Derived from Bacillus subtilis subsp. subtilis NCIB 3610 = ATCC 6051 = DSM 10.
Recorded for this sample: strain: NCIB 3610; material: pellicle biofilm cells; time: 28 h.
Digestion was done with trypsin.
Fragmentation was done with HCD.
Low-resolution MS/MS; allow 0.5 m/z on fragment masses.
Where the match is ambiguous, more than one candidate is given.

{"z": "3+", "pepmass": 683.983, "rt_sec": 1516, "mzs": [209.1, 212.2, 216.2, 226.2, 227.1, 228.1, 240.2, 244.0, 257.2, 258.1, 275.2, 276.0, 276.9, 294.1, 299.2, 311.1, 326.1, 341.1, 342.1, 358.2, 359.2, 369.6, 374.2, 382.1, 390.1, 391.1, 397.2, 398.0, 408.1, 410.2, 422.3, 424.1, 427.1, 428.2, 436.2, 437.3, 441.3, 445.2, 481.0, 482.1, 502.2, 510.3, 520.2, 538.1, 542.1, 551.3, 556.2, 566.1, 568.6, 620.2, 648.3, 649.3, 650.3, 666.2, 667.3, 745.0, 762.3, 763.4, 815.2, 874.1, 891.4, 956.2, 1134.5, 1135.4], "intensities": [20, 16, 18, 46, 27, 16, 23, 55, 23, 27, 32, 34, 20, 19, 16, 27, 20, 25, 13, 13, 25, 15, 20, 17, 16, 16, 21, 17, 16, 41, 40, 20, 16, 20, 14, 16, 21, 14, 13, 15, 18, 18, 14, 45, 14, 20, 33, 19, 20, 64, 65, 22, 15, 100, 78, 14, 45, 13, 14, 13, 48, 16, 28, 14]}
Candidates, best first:
1. DKNGGNNDTGWENPEFKK (confident, 99%)
Formula: C87H128N26O32
Matched intensity: 36%
Cleavages seen: 10 of 17
From protein: Oligopeptide-binding protein OppA (oppA, P24141)
Organism: Bacillus subtilis
Neutral mass: 2048.927 Da
Order taken from the database: D1-K2, G4-D8, G10-W11
Peak annotations:
* 226.2 = b2-H2O
* 244.0 = b2
* 257.2 = y2-H2O
* 258.1 = y2-NH3
* 275.2 = y2
* 276.0 = y4^2+
* 341.1 = b3-NH3
* 358.2 = b3
* 408.1 = b8^2+
* 422.3 = y3
* 551.3 = y4
* 648.3 = y5
* 649.3 = y5 M+1
* 762.3 = y6
* 763.4 = y6 M+1
* 815.2 = b8
* 891.4 = y7
* 1134.5 = y9
* 1135.4 = y9 M+1